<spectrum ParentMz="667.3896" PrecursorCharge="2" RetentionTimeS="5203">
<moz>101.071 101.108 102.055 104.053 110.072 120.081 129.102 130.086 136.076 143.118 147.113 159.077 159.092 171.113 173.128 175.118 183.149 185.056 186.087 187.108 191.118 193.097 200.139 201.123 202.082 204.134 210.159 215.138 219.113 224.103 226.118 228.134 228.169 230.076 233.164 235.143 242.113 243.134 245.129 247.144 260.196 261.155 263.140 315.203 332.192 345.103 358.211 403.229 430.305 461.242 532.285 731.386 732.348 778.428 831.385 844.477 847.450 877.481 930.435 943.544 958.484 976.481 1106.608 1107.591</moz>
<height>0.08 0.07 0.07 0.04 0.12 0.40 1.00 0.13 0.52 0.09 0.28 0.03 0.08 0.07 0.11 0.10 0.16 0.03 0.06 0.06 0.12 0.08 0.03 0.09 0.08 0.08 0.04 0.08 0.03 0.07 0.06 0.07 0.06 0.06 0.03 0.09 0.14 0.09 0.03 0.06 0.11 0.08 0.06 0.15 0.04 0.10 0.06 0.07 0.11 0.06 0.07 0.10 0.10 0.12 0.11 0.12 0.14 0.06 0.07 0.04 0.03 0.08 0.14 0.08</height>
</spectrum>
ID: KVYVIGEDGILK, 0.99
Molecular formula: C62H104N14O18
Precursor mass error: -0.5 ppm
Explained intensity: 40%
Backbone bonds with an ion: 7 of 11
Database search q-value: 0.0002
Measured neutral mass: 1332.765 Da
Ion assignments: y1-H2O 129.10 | Imm-Y 136.08 | y1 147.11 | y10 1106.61 | y1-NH3 130.09 | y8 844.48 | y4 430.31 | y2 260.20 | y7 731.39 | Imm-E 102.06 | a1 101.11 | b2 228.17 | y9 943.54 | b2-H2O 210.16

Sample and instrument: Source species: Glycine max. Sample conditions: material: leaf; setting: growth chamber, vermiculite; time: 28 days after planting. The proteins had been digested by trypsin. The spectra were recorded on Q Exactive HF.